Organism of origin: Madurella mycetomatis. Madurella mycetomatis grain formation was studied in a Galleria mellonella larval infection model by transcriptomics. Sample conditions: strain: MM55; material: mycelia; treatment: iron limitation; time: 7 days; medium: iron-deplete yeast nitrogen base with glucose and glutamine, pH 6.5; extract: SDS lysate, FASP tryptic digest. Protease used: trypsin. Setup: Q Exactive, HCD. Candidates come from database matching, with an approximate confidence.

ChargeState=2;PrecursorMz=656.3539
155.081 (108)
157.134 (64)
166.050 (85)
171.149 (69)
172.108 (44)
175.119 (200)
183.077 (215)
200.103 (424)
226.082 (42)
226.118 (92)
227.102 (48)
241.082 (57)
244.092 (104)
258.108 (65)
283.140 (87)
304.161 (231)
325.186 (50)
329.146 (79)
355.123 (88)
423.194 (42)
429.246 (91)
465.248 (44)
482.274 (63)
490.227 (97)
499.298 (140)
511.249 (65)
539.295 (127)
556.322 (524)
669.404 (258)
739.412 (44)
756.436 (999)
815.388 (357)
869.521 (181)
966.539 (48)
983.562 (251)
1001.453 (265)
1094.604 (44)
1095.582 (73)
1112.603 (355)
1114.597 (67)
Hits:
- AQENISLGPQVR (confident, 99%)
PTMs: none
Elemental formula: C55H94N18O19
Precursor mass error: -0.8 ppm
Matched intensity: 73%
Cleavages seen: 8 of 11
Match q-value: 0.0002
Protein: 40S ribosomal protein S14 (MMYC01_208151, A0A175VV65)
Protein positions: 10-21
Precursor neutral mass: 1310.693 Da
Cleavage: one end was not made by the enzyme
Labelled peaks:
| m/z | ion |
|---|---|
| 175.12 | y1+ |
| 499.30 | y4+ |
| 556.32 | y5+ |
| 669.40 | y6+ |
| 756.44 | y7+ |
| 869.52 | y8+ |
| 983.56 | y9+ |
| 1112.60 | y10+ |
| 200.10 | b2+ |
| 329.15 | b3+ |
| 482.27 | y4-NH3+ |
| 539.30 | y5-NH3+ |
| 739.41 | y7-NH3+ |
| 966.54 | y9-NH3+ |
| 1094.60 | y10-H2O+ |
| 1095.58 | y10-NH3+ |
| 183.08 | b2-NH3+ |
| 172.11 | a2+ |
| 155.08 | internal GP |
| 226.08 | internal EN-H2O |
| 226.12 | internal PQ |
| 244.09 | internal EN |
| 258.11 | internal QE |
| 283.14 | internal GPQ |
| 325.19 | internal PQV |